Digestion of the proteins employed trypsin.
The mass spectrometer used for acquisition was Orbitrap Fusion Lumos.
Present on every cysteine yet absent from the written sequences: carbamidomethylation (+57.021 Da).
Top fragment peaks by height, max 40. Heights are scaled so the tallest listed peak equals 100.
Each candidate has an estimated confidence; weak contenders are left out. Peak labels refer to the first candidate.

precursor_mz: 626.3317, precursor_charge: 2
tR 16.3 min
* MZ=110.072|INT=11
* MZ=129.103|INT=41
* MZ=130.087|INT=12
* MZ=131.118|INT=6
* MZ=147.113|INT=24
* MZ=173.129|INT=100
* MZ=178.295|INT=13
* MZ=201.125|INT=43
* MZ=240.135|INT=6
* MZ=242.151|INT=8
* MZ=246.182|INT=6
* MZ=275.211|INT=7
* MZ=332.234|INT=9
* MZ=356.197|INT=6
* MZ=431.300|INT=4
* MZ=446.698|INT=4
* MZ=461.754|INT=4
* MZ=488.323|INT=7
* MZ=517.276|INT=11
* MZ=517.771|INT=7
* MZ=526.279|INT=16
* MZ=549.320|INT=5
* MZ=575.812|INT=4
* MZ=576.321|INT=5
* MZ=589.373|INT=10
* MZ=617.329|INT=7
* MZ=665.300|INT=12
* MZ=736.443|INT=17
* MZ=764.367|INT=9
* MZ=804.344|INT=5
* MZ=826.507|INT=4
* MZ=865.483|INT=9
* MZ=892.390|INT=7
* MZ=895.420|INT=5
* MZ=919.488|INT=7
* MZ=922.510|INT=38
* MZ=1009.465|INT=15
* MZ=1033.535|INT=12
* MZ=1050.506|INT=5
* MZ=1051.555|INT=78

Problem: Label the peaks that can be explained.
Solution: 173.129 a2, 1051.555 y10, 201.125 b2, 129.103 y1-H2O, 922.510 y9, 147.113 y1, 736.443 y7, 526.279 y10++, 130.087 y1-NH3, 1033.535 y10-H2O, 517.276 y10-H2O++, 589.373 y6, 764.367 b7, 332.234 y3, 865.483 y8, 517.771 y10-NH3++, 488.323 y5, 275.211 y2, 617.329 precursor-H2O++, 575.812 y11++, 461.754 y9++, 431.300 y4

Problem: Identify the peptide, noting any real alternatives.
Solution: TVEGEFTGVGKK
Confidence: 99%

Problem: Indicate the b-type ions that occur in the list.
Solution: b2 and b7.